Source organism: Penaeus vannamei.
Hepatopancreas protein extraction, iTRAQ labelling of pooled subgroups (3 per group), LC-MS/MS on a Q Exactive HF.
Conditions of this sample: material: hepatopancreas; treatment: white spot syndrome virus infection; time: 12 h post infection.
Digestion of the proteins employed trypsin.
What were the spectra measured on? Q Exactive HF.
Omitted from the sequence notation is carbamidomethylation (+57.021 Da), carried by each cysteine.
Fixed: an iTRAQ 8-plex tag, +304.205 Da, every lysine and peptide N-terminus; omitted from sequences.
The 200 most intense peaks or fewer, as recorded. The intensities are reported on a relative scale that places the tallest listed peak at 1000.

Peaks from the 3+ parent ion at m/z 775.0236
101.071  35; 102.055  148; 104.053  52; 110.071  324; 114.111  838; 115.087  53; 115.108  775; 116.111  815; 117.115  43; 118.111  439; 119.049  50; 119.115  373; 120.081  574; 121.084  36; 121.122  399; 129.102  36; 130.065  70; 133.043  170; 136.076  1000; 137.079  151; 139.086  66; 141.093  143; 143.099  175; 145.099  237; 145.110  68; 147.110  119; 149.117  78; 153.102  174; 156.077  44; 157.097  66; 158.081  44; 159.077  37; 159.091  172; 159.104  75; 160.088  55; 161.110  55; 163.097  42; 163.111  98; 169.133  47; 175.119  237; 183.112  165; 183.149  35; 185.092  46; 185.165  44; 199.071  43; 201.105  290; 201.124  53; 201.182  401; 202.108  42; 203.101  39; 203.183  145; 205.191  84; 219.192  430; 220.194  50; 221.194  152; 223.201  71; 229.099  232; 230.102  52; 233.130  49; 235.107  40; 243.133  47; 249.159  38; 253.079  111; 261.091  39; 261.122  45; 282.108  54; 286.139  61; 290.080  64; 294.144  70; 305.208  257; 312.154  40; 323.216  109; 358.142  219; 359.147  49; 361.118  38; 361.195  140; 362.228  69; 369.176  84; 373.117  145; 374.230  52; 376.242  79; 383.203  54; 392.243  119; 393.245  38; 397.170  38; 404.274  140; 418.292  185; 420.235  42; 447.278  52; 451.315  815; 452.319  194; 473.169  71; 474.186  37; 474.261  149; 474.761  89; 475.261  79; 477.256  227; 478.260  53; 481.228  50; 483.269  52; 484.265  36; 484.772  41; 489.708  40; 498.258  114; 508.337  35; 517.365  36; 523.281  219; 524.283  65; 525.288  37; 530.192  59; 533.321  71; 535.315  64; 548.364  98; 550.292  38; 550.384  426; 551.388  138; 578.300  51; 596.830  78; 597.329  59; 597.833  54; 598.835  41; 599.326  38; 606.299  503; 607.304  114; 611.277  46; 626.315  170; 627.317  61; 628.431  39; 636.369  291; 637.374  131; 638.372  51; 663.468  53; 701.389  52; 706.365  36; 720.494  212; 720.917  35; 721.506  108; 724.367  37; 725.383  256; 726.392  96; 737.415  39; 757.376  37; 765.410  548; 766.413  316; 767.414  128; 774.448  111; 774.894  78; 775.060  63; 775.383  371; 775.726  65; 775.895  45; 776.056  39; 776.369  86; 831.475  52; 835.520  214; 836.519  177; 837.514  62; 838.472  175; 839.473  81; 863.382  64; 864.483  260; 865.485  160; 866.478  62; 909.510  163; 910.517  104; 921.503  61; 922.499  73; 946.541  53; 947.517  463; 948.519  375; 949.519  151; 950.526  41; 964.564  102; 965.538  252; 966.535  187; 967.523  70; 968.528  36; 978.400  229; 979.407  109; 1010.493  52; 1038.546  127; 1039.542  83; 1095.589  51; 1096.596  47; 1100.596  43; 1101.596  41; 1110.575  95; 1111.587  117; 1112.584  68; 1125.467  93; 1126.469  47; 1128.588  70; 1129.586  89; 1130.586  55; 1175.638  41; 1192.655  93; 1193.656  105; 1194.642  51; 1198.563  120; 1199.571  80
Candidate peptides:
1) GDEPCDFCEAIVQHWR - confident, 99%
Elemental formula: C93[13C]7H147N28[15N]O31S2 | Theoretical neutral mass: 2322.0464 Da | Share of listed intensity explained: 32% | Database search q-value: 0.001 | Precursor neutral mass: 2322.049 Da | Specificity: one end was not made by the enzyme
Assigned peaks:
y1	175.119
y2	361.195
y3	498.258
y4	626.315
y5	725.383
y6	838.472
y7	909.510
y8	1038.546
y9	1198.563
b1	362.228
b2	477.256
b3	606.299
b5	863.382
b6	978.400
b7	1125.467
y3-NH3	481.228
a3	578.300
int CEA	361.118
int PCD	373.117
imm. Q	101.071
imm. E	102.055
imm. H	110.071
imm. C(cam)	133.043
imm. W	159.091
cleaved tag	305.208
reporter ion	114.111
reporter ion	115.108
reporter ion	116.111
reporter ion	117.115
reporter ion	118.111
reporter ion	119.115
reporter ion	121.122
b2 iso1	478.260
b3 iso1	607.304
y4 iso1	627.317
y5 iso1	726.392
y6 iso1	839.473
y7 iso1	910.517
b6 iso1	979.407
y8 iso1	1039.542
b7 iso1	1126.469
y9 iso1	1199.571